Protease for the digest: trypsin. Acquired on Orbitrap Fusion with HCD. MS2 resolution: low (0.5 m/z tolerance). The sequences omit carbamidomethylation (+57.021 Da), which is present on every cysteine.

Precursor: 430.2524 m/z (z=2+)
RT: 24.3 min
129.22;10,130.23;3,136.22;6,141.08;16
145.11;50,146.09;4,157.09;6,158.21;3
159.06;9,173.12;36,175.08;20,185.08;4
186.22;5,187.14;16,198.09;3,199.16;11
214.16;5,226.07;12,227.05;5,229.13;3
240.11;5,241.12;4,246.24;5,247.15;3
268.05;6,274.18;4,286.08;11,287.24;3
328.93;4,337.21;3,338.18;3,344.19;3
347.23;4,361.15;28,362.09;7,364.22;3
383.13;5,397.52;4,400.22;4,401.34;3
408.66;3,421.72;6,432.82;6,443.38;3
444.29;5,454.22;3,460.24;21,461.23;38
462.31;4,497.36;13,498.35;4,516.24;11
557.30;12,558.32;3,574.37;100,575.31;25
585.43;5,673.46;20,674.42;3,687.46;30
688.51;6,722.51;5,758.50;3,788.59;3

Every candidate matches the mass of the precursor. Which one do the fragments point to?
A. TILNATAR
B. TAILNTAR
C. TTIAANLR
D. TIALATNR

Select B (TAILNTAR).

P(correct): 99%
Ion assignments: y1 at 175.08 | y2 at 246.24 | y3 at 347.23 | y4 at 461.23 | y5 at 574.37 | y6 at 687.46 | y7 at 758.50 | b2 at 173.12 | b3 at 286.08 | y1-H2O at 157.09 | y2-NH3 at 229.13 | y4-NH3 at 444.29 | y5-NH3 at 557.30 | a2 at 145.11 | y4 isotope at 462.31 | y5-NH3 isotope at 558.32 | y5 isotope at 575.31 | y6 isotope at 688.51